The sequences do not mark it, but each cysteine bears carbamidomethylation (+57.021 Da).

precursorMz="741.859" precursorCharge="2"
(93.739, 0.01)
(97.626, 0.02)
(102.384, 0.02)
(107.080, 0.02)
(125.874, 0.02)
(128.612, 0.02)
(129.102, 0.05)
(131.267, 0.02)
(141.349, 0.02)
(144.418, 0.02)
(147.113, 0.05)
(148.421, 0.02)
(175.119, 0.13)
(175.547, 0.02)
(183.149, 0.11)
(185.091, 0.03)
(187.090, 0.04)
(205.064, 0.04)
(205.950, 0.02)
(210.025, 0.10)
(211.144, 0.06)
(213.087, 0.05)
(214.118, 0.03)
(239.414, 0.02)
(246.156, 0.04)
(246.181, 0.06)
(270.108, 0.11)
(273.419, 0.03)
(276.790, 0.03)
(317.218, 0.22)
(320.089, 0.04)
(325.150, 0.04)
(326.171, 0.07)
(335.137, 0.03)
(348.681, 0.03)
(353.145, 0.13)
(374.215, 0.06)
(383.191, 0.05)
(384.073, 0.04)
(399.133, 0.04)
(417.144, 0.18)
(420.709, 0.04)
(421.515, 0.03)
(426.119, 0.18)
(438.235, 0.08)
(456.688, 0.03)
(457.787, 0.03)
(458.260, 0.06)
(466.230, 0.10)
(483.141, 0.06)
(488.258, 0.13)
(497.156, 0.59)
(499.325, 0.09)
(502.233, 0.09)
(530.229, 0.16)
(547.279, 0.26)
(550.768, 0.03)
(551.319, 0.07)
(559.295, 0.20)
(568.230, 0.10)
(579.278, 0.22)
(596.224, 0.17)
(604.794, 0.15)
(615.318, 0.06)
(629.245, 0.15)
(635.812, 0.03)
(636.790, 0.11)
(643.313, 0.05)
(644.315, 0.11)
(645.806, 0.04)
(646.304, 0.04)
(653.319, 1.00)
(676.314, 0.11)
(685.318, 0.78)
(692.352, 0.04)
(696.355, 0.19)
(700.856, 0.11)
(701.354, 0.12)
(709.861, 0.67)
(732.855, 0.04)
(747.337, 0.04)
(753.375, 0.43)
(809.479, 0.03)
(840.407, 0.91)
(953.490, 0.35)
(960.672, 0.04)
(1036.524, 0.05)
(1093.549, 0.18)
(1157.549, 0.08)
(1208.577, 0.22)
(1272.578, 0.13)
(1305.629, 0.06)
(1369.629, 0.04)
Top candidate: IPDGM[Oxidation]ISGHANQAR
P(correct): 99%
Formula: C60H99N21O21S | Neutral mass: 1481.703 Da
Fragment ions: 175.119 (y_1) | 183.149 (a_2) | 185.091 (PD-CO internal) | 205.064 (GM[Oxidation] internal) | 211.144 (b_2) | 213.087 (PD internal) | 246.156 (y_2) | 270.108 (PDG internal) | 320.089 (DGM[Oxidation] internal) | 326.171 (b_3) | 374.215 (y_3) | 383.191 (b_4) | 417.144 (PDGM[Oxidation] internal) | 420.709 (y_8^2) | 466.230 (b_5-CH4SO) | 488.258 (y_4) | 502.233 (a_5) | 530.229 (b_5) | 547.279 (y_11-CH4SO^2) | 550.768 (y_10^2) | 559.295 (y_5) | 579.278 (y_11^2) | 604.794 (y_12-CH4SO^2) | 615.318 (a_6) | 636.790 (y_12^2) | 643.313 (b_6) | 653.319 (y_13-CH4SO^2) | 676.314 (y_13-H2O^2) | 685.318 (y_13^2) | 696.355 (y_6) | 709.861 (parent-CH4SO^2) | 732.855 (parent-H2O^2) | 753.375 (y_7) | 840.407 (y_8) | 953.490 (y_9) | 1036.524 (y_10-CH4SO) | 1093.549 (y_11-CH4SO) | 1157.549 (y_11) | 1208.577 (y_12-CH4SO) | 1272.578 (y_12) | 1305.629 (y_13-CH4SO) | 1369.629 (y_13)

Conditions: This sample is of Prevotella intermedia ATCC 25611 = DSM 20706 origin. Sample details: strain: ATCC 25611; medium: brain-heart infusion and tryptic soy broth with hemin, vitamin K and cysteine; time: 24 h growth. Cleaved with trypsin. The instrument was Orbitrap Fusion Lumos.